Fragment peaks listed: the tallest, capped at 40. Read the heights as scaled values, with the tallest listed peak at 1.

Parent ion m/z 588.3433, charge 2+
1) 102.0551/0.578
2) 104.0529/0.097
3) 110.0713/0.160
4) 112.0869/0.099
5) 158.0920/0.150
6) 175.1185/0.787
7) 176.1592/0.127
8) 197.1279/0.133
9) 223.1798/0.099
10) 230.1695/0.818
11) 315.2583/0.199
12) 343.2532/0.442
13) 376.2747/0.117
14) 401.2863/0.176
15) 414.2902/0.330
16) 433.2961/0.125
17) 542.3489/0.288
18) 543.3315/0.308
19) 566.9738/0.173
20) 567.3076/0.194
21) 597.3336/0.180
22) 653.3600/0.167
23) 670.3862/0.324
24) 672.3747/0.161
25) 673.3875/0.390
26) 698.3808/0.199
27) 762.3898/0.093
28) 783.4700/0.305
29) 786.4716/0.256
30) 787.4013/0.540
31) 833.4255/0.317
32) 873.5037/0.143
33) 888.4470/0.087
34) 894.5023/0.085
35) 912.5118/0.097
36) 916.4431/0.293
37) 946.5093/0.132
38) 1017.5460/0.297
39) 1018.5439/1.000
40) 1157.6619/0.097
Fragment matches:
175.1185 y1 +R
762.3898 y6
833.4255 y7 +A
343.2532 b1 +(tmt)-L
414.2902 b2 +A
542.3489 b3 +Q
673.3875 b4 +M
786.4716 b5 +L
873.5037 b6 +S
158.0920 y1-NH3
315.2583 a1
104.0529 imm M
112.0869 imm R-NH3
230.1695 cleaved tag
Best candidate: (tmt)-LAQMLSQR
Confidence: 99%
Calculated mass: 1174.6695 Da; Share of listed intensity explained: 42%; Order not shown by the fragments: none

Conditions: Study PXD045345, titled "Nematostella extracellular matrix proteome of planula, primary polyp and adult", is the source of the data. Sample: Nematostella vectensis. Experimental condition: material: decellularized mesoglea (extracellular matrix). The protease used was trypsin. Which instrument? Q Exactive.